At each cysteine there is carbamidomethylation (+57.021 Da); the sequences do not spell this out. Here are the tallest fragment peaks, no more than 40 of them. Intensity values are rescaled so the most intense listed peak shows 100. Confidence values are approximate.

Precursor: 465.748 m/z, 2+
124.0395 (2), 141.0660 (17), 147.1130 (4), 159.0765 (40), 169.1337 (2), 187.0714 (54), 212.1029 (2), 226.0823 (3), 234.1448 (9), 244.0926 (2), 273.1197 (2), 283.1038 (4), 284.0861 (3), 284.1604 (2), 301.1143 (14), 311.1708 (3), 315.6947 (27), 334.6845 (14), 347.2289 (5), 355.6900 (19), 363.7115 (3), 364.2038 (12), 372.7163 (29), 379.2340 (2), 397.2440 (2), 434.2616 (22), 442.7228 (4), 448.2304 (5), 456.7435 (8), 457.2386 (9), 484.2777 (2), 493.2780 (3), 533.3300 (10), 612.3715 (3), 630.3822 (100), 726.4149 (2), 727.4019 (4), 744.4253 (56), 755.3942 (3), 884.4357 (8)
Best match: GENPVSLSK
Chance of being right: 0.99
PTMs: none
Molecular formula: C39H67N11O15
Measured neutral mass: 929.481 Da
Identified fragments: 147.1130 y1, 159.0765 a2, 187.0714 b2, 212.1029 internal-NP, 226.0823 internal-EN-H2O, 234.1448 y2, 244.0926 internal-EN, 273.1197 a3, 283.1038 b3-H2O, 284.0861 b3-NH3, 284.1604 internal-PVS, 301.1143 b3, 311.1708 internal-NPV, 315.6947 y6++, 347.2289 y3, 363.7115 y7-H2O++, 364.2038 y7-NH3++, 372.7163 y7++, 397.2440 internal-PVSL, 434.2616 y4, 456.7435 precursor-H2O++, 457.2386 precursor-NH3++, 484.2777 internal-PVSLS, 533.3300 y5, 612.3715 y6-H2O, 630.3822 y6, 726.4149 y7-H2O, 727.4019 y7-NH3, 744.4253 y7

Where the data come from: Recorded for this sample: run type: standard. Tandem mass spectra were obtained by HCD. No biological sample was used; the peptides were synthesised.